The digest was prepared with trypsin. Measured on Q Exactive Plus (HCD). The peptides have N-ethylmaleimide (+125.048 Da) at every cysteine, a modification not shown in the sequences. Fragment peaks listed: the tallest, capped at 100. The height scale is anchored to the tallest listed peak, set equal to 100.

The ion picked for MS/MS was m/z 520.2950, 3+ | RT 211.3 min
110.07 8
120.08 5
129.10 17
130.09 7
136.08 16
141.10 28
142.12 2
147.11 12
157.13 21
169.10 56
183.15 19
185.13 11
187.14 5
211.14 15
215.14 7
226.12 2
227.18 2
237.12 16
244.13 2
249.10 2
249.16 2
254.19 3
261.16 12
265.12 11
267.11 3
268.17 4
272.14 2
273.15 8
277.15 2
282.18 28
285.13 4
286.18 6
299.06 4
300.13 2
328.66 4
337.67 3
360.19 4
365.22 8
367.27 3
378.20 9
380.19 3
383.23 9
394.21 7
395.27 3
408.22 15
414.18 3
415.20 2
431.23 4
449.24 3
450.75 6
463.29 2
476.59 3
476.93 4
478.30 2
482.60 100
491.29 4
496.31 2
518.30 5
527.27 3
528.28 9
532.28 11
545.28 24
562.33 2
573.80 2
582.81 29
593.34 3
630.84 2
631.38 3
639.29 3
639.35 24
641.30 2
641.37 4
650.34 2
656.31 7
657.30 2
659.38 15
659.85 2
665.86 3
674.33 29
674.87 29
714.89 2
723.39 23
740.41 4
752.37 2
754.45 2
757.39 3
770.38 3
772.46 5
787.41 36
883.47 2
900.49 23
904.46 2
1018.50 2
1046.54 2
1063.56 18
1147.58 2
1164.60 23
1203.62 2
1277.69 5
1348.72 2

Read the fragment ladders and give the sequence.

The precursor at m/z 520.2950 with charge 3+ has a neutral mass of 1557.863 Da.

y series, C-terminal residue first, counted from water plus a proton (19.018):
y1 147.11: +128.09 = K
y2 261.16: +114.05 = N
y3 408.22: +147.06 = F
y4 545.28: +137.06 = H
y5 674.33: +129.05 = E
y6 787.41: +113.08 = L/I
y7 900.49: +113.08 = L/I
y8 1063.56: +163.07 = Y
y9 1164.60: +101.04 = T
y10 1277.69: +113.09 = L/I
y11 1348.72: +71.03 = A
MH+ exceeds the last y ion by 210.15, corresponding to possibly L/I + P

Reading from the N-terminal end, the b series starts at a proton (1.007):
b2 211.14: +210.13 = possibly L/I + P
b3 282.18: +71.04 = A
b4 395.27: +113.09 = L/I
b5 496.31: +101.04 = T
b6 659.38: +163.07 = Y
b7 772.46: +113.08 = L/I

Reading, N- to C-terminus: <210.13>ALTYLLEHFNK (unresolved stretches are given as masses). Read L as L or I.

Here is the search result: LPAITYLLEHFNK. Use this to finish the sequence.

- LP: calculated 210.137, observed 210.13
Whole peptide: calculated 1557.856 Da, measured 1557.863.

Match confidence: 0.90
Peaks accounted for: y12^3+ (482.60); internal PA (169.10); y6 (787.41); y11^2+ (674.87); y5 (674.33); y9^2+ (582.81); b3 (282.18); internal PA-CO (141.10); y10^2+ (639.35); y4 (545.28); y9 (1164.60); y12^2+ (723.39); y7 (900.49); internal AI-CO (157.13); a2 (183.15); y8 (1063.56); y1-H2O (129.10); internal TY-CO (237.12); immonium Y (136.08); b6 (659.38); b2 (211.14); y3 (408.22); y2 (261.16); y1 (147.11); internal AI (185.13); internal TY (265.12); y8^2+ (532.28); internal PAIT (383.23); internal ITY (378.20); y4^2+ (273.15); immonium H (110.07); y1-NH3 (130.09); y5-H2O (656.31); y6^2+ (394.21); internal IT (215.14); y7^2+ (450.75); internal AIT (286.18); immonium F (120.08); y10 (1277.69); internal IT-CO (187.14); b7 (772.46); internal HF (285.13); b6-H2O (641.37); internal ITYL (491.29); internal ITY-H2O (360.19); internal AIT-H2O (268.17); y5-H2O^2+ (328.66); internal EHF (414.18); internal LEH (380.19); internal EH (267.11); a6 (631.38); internal AITY (449.24); a3 (254.19); a4 (367.27); y6-NH3 (770.38); y5^2+ (337.67); y11-H2O^2+ (665.86); b4 (395.27); internal YL-CO (249.16); y9-H2O^2+ (573.80); y7-NH3 (883.47); y9-NH3 (1147.58); y5-NH3 (657.30); y2-NH3 (244.13); b5 (496.31); y12-NH3^2+ (714.89); b5-H2O (478.30); internal EH-H2O (249.10); y8-NH3 (1046.54); internal YL (277.15); y11 (1348.72); internal LL (227.18); b7-H2O (754.45)